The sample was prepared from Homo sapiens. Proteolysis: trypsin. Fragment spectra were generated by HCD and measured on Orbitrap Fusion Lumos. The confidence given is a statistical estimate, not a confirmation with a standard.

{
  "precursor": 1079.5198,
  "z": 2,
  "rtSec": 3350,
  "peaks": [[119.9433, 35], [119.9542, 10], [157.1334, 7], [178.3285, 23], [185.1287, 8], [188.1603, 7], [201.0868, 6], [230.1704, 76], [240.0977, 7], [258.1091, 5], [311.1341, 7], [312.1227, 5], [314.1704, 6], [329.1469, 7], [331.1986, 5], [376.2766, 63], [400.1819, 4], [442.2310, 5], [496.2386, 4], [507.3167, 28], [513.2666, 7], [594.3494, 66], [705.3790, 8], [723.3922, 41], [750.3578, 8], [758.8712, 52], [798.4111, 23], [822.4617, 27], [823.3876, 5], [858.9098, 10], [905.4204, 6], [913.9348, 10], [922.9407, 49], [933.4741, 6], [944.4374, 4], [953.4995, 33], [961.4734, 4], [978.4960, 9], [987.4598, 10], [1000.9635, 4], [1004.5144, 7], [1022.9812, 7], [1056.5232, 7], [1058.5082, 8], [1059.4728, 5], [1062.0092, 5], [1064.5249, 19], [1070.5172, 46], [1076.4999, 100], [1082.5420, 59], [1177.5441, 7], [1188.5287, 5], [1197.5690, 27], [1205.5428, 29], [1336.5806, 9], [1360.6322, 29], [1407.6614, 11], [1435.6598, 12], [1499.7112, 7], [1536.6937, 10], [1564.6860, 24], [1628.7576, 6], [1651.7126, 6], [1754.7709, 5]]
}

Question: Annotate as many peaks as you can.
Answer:
- 157.1334: a2
- 185.1287: b2
- 201.0868: int AE
- 230.1704: tag ion
- 240.0977: int EQ-H2O
- 258.1091: int EQ
- 311.1341: int AEQ-H2O
- 314.1704: b3
- 329.1469: int AEQ
- 376.2766: y1
- 400.1819: int AEQA
- 442.2310: b4
- 496.2386: b5-NH3
- 507.3167: y2
- 513.2666: b5
- 594.3494: y3
- 705.3790: y4-H2O
- 723.3922: y4
- 750.3578: y10-NH3++
- 758.8712: y10++
- 798.4111: b7
- 822.4617: y5
- 823.3876: y11++
- 858.9098: y12++
- 913.9348: y13-H2O++
- 922.9407: y13++
- 933.4741: a8
- 944.4374: b8-NH3
- 953.4995: y6
- 961.4734: b8
- 987.4598: y14++
- 1022.9812: y15++
- 1059.4728: b9-NH3
- 1064.5249: y7-H2O
- 1070.5172: parent-H2O++
- 1076.4999: b9
- 1082.5420: y7
- 1177.5441: a10
- 1197.5690: y8
- 1205.5428: b10
- 1336.5806: b11
- 1360.6322: y9
- 1407.6614: a12
- 1435.6598: b12
- 1499.7112: y10-NH3
- 1536.6937: a13
- 1564.6860: b13
- 1628.7576: y11-NH3
- 1651.7126: b14

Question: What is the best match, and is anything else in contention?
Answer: LAEQAERYDEMVESMK(+229.16) (high)